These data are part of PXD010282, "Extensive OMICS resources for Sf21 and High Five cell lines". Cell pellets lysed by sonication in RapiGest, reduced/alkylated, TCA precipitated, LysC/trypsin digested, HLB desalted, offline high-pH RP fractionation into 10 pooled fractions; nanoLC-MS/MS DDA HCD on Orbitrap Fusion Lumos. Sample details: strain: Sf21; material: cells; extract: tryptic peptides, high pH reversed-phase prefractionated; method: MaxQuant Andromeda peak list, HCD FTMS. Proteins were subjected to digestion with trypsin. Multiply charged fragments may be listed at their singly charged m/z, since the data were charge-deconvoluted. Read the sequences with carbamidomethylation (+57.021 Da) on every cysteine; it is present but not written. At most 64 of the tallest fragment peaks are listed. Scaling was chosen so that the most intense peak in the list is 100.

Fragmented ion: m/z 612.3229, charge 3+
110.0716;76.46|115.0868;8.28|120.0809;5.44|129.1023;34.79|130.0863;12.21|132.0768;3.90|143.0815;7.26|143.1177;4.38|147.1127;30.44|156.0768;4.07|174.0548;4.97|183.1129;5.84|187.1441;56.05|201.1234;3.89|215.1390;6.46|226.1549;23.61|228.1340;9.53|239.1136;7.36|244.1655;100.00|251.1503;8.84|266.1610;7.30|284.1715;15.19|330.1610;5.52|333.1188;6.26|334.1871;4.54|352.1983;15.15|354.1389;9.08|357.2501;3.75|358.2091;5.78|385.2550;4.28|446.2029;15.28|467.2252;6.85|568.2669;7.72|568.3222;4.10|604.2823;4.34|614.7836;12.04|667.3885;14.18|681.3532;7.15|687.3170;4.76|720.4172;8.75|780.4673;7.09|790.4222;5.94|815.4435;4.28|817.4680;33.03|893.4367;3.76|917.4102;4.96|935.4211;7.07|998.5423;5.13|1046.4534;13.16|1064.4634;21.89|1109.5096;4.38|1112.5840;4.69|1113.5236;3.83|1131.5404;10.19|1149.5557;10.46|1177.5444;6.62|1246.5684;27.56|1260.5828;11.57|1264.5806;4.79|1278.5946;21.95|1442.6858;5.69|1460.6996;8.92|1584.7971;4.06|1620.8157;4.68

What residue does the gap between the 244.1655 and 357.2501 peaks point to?
Here the gap is 113.0846, a match for leucine or isoleucine (L/I) with its residue mass of 113.0841.

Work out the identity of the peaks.
110.07 = immonium H | 129.10 = y1-H2O | 130.09 = y1-NH3 | 147.11 = y1 | 183.11 = internal IS-H2O | 187.14 = a2 | 201.12 = internal IS | 215.14 = b2 | 226.15 = y2-H2O | 239.11 = internal HT | 244.17 = y2 | 251.15 = internal LH | 334.19 = b3-H2O | 352.20 = b3 | 354.14 = internal HTD | 357.25 = y3 | 467.23 = internal LHTD | 568.27 = b5 | 681.35 = b6 | 815.44 = y7 | 1131.54 = b10-H2O | 1149.56 = b10 | 1260.58 = b11-H2O | 1278.59 = b11 | 1460.70 = b13-H2O | 1620.82 = y14

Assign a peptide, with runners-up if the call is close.
TLHTDLHTTEEISIPK (0.99)

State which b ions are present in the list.
b2, b3, b5, b6, b10 and b11.

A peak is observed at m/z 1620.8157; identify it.
m/z 1620.8157 corresponds to y14, i.e. the last 14 residues (HTDLHTTEEISIPK), charge 1+.

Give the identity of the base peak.
m/z 244.1655 = y2; the last 2 residues (PK), charge 1+.

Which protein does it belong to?
Uncharacterized protein LOC118276831 isoform X1 (LOC118276831, A0A9R0E061, Spodoptera frugiperda), residues 1710 to 1725.